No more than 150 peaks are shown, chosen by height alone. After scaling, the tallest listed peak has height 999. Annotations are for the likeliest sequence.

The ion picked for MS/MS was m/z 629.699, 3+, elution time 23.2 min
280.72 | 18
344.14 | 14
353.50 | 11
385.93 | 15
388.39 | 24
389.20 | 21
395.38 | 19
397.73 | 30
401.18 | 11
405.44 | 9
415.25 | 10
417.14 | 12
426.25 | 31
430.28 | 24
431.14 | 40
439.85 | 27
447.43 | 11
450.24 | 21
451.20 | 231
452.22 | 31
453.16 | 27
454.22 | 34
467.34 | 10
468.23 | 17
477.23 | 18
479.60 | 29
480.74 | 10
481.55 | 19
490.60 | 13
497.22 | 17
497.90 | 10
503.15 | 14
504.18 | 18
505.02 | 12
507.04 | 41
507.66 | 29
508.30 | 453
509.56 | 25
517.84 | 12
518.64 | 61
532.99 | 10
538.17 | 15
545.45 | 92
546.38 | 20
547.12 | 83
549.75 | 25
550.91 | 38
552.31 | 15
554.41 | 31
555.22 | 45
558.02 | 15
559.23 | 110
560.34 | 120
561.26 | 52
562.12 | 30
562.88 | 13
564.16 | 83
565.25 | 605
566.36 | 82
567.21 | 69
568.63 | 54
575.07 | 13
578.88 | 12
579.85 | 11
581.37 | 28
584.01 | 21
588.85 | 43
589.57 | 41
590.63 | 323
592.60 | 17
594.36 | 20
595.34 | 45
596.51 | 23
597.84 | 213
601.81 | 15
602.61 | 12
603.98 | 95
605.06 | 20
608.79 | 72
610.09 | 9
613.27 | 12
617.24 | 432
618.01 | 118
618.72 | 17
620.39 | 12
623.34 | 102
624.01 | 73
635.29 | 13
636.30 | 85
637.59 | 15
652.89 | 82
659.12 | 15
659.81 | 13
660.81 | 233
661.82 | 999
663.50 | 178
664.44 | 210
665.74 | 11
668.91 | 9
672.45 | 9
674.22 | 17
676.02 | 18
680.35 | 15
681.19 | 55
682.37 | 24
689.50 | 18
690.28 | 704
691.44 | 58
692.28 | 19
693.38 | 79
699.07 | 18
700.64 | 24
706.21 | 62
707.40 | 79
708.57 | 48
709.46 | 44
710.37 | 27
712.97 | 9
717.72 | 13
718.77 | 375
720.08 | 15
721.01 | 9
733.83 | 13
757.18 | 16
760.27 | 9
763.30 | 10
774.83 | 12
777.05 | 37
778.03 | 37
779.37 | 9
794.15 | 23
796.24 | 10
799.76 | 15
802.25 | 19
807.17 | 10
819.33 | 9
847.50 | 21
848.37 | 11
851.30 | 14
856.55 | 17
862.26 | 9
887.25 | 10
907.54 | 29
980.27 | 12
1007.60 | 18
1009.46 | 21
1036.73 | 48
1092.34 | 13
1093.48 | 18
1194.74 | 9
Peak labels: y1 at 451.20, y2 at 508.30, y3 at 565.25, y4 at 636.30, y5 at 693.38, y7 2+ at 426.25, y11 2+ at 660.81, b5 at 907.54, b8 2+ at 597.84, b10 2+ at 661.82, b11 2+ at 690.28, b12 2+ at 718.77, b9-H2O 2+ at 617.24, b10-H2O 2+ at 652.89, y9 2+ or b7 2+ at 547.12, y1 M+1 at 452.22, y3 M+1 at 566.36
First choice: (itraq8)-YVINLEGTGAGGK(itraq8)
Confidence in the match: very high
Chemical formula: C70[13C]14H139N21[15N]2O25
Share of listed intensity explained: 53%
Cleavages seen: 8 of 12
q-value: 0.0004
Measured neutral mass: 1886.075 Da

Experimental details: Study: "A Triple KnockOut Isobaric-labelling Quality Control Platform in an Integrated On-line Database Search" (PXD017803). Sample source (organism): Saccharomyces cerevisiae. Digest: trypsin. The fragmentation method was CID. Fragment masses are of low resolution, good to about 0.5 m/z.